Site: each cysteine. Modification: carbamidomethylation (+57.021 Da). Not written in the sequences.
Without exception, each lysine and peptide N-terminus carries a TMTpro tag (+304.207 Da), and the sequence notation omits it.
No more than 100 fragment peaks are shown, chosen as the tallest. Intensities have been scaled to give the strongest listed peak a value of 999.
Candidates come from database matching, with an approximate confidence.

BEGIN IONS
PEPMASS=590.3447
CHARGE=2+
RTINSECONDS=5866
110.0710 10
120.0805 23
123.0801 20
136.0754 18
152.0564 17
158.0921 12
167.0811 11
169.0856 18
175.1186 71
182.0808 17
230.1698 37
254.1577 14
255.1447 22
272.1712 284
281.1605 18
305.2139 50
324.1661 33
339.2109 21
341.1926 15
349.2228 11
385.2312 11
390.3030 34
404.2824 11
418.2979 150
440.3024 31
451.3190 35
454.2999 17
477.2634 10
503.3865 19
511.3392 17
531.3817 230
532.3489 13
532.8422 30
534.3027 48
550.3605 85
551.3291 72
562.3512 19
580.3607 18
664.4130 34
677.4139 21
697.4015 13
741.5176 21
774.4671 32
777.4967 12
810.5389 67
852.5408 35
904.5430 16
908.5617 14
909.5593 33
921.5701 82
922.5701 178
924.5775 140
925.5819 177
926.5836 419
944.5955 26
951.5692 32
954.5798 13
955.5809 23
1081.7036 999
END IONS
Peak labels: y1 (175.1186), y2 (272.1712), b1 (418.2979), b2 (531.3817), b4 (741.5176), y1-NH3 (158.0921), y2-NH3 (255.1447), y3-H3PO4 (341.1926), y5-H3PO4 (551.3291), y6-H3PO4 (664.4130), b5-H3PO4 (810.5389), a1 (390.3030), a2 (503.3865), tag ion (305.2139)
Candidates, best first:
#1 LLPLS[Phospho]PR (0.99)
Chemical formula: C45[13C]7H92N11[15N]2O15P; Calculated monoisotopic mass: 1178.6749 Da; Precursor error: -0.0 ppm; Matched intensity: 27%; Cleavages seen: 5 of 6; Organism: Mus musculus; Order taken from the database: P3-L4

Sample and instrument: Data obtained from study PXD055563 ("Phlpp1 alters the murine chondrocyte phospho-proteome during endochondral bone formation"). The sample was taken from Mus musculus. Conditions of this sample: material: chondrocytes; extract: phosphopeptide enriched (Fe-NTA); fraction: 08. Proteins were digested with trypsin. Run on Orbitrap Fusion Lumos.